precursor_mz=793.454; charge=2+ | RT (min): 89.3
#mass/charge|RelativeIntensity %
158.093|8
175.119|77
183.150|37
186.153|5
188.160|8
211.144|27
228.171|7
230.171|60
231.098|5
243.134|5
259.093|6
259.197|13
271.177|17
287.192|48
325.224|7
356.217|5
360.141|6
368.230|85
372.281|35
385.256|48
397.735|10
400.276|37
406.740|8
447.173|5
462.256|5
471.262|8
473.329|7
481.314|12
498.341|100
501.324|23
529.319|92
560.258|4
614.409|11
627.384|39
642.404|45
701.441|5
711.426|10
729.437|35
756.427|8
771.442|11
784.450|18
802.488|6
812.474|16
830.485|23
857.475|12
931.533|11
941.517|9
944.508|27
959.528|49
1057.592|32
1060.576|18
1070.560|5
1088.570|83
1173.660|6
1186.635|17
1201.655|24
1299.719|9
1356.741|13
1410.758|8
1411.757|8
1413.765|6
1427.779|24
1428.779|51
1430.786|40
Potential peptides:
- [+229.1629]-GLELSTEELPIR (99%)
Formula: C67[13C]4H121N16[15N]O23; Share of listed intensity explained: 85%; Backbone bonds with an ion: 10 of 11; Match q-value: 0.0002; Source protein: Eukaryotic translation initiation factor 2 subunit 1 (eIF2alpha, P41374); Residues: 213-224; Organism: Drosophila melanogaster; Residues whose order the peaks leave open: P10-I11
Interpreted peaks: 175.119 y(1), 385.256 y(3), 498.341 y(4), 627.384 y(5), 756.427 y(6), 857.475 y(7), 944.508 y(8), 1057.592 y(9), 1186.635 y(10), 1299.719 y(11), 287.192 b(1), 400.276 b(2), 529.319 b(3), 642.404 b(4), 729.437 b(5), 830.485 b(6), 959.528 b(7), 1088.570 b(8), 1201.655 b(9), 158.093 y(1)-NH3, 271.177 y(2)-NH3, 368.230 y(3)-NH3, 481.314 y(4)-NH3, 711.426 b(5)-H2O, 812.474 b(6)-H2O, 941.517 b(7)-H2O, 1070.560 b(8)-H2O, 259.197 a(1), 372.281 a(2), 501.324 a(3), 614.409 a(4), 701.441 a(5), 802.488 a(6), 931.533 a(7), 1060.576 a(8), 1173.660 a(9), 784.450 p-H2O^2, 183.150 internal LP-CO, 211.144 internal LP, 231.098 internal TE, 243.134 internal LE, 259.093 internal EE, 356.217 internal LEL, 360.141 internal TEE, 447.173 internal STEE, 230.171 tag ion

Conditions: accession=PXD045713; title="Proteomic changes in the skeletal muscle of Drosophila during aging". Origin (species): Drosophila melanogaster. Sample details: run type: fraction series; strain: w1118; material: thorax (skeletal muscle), male; mixed conditions: age 1 week and 8 weeks; fraction: 12. enzyme=trypsin. MS2 spectra: HCD, acquired on Orbitrap Fusion.